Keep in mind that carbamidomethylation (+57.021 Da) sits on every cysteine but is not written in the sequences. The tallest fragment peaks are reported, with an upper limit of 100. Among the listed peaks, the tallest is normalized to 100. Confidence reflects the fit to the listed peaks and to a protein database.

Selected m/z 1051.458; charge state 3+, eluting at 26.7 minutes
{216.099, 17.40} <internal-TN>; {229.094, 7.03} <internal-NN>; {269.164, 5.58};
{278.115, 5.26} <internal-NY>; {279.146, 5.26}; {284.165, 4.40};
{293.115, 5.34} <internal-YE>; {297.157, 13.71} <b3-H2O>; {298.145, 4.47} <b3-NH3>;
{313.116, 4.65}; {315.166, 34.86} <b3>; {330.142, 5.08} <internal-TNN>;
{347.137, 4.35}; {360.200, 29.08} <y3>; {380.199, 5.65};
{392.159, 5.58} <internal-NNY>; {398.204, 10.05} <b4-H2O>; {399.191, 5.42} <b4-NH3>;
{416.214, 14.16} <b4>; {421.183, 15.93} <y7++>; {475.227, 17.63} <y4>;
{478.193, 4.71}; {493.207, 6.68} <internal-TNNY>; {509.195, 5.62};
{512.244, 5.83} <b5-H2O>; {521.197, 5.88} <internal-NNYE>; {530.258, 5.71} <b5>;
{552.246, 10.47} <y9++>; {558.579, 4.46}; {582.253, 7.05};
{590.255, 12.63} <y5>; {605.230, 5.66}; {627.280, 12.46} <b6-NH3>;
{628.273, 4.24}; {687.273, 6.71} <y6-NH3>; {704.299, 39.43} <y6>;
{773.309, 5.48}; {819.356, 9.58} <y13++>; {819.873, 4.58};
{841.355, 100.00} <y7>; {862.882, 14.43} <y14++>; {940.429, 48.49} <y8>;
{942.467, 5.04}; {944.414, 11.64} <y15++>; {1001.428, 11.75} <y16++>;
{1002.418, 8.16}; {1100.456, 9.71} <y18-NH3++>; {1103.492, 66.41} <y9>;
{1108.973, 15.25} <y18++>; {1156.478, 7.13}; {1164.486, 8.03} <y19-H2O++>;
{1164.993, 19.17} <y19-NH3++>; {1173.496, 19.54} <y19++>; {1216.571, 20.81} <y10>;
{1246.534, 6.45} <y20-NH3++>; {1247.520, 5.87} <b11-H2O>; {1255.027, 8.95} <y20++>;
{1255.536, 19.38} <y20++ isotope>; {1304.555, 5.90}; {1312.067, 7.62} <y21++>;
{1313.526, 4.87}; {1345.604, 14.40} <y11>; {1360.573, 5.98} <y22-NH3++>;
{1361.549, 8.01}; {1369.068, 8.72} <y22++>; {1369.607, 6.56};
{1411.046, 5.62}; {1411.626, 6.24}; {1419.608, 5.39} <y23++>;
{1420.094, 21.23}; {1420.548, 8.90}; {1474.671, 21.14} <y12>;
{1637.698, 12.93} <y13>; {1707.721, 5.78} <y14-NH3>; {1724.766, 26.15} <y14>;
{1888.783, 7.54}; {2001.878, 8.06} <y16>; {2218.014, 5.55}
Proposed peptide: NSLTNNYENTNYSYEEIYVHNDDNAR, probability 99%
Modifications: none
Elemental formula: C133H190N38O52
Calculated mass: 3151.3391 Da
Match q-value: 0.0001
Measured neutral mass: 3151.352 Da
Order taken from the database: N1-L3, N9-T10, N24-R26

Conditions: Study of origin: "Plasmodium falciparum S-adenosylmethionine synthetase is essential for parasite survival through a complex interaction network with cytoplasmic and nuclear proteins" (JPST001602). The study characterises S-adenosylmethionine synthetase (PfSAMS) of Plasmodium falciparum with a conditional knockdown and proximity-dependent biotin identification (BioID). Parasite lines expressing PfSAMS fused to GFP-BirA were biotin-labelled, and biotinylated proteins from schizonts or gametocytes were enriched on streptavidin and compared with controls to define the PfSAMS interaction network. Conditions of this sample: organism: Plasmodium falciparum; strain: NF54; extract: streptavidin pull-down of biotinylated proteins; method: nanoLC-MS/MS Orbitrap Exploris 480 DDA positive mode. Enzyme: trypsin. The data were collected using HCD fragmentation.